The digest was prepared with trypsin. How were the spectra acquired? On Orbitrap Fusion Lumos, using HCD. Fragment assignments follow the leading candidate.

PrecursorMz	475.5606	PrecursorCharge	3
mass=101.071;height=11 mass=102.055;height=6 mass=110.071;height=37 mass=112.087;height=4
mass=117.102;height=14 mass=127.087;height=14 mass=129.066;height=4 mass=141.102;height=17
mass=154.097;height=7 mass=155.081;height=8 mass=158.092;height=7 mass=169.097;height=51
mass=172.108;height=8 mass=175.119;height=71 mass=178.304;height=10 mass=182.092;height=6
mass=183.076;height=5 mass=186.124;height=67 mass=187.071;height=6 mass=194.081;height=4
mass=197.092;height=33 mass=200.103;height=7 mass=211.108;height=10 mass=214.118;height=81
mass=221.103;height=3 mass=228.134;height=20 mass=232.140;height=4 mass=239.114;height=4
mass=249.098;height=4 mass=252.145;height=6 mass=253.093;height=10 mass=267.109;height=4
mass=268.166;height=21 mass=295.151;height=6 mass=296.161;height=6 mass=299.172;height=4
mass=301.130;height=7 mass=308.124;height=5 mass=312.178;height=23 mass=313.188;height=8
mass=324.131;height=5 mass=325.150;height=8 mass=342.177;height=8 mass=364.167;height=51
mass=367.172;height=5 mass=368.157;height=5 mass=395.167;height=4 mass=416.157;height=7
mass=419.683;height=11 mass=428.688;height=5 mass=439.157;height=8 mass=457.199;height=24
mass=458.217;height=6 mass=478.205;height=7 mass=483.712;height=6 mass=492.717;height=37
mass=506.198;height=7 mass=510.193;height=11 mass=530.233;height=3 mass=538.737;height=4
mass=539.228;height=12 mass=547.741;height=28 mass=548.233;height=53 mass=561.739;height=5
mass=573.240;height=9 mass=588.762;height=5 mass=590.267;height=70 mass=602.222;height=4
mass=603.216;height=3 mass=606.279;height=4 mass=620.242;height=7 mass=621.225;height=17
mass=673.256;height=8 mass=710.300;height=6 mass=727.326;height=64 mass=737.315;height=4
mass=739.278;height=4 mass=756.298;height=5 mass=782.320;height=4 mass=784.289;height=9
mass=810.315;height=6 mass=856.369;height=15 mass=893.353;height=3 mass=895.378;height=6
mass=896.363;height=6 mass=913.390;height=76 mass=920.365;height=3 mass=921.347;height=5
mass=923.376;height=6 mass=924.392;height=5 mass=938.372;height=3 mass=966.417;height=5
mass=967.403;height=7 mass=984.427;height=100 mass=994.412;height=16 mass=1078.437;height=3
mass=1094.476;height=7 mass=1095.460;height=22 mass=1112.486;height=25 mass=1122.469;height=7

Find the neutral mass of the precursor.
Take the m/z, subtract 1.00728, multiply what remains by 3, and you get 1423.660 Da.

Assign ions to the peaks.
y8 984.427; b2 214.118; y7 913.390; y1 175.119; y4 590.267; a2 186.124; y5 727.326; y9-NH3 2+ 548.233; y5 2+ 364.167; immonium H 110.071; y8 2+ 492.717; b2-NH3 197.092; y9-H2O 2+ 547.741; y9 1112.486; y7 2+ 457.199; y2 312.178; y9-NH3 1095.460; VQ internal 228.134; y6 856.369; y6-H2O 2+ 419.683; immonium Q 101.071; HD internal 253.093; y4-NH3 573.240; b3 313.188; GEHD internal 439.157; NVQ internal 342.177; QA-CO internal 172.108; y9-H2O 1094.476; y1-NH3 158.092; QA internal 200.103; HDY internal 416.157; y8-NH3 967.403; YH internal 301.130; y3-NH3 458.217; y2-NH3 295.151; y7-NH3 896.363; GE internal 187.071; y5-NH3 710.300; y7-H2O 895.378; immonium E 102.055; b3-NH3 296.161; y8-H2O 2+ 483.712; y6 2+ 428.688; y8-H2O 966.417; GEH internal 324.131; AGEH internal 395.167; AG internal 129.066; y10 2+ 606.279; immonium R-NH3 112.087; EH internal 267.109; EH-CO internal 239.114; EH-H2O internal 249.098; VQA internal 299.172

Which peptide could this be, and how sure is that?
{"VNVQAGEHDYHR": 0.99}

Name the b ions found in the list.
b2 and b3.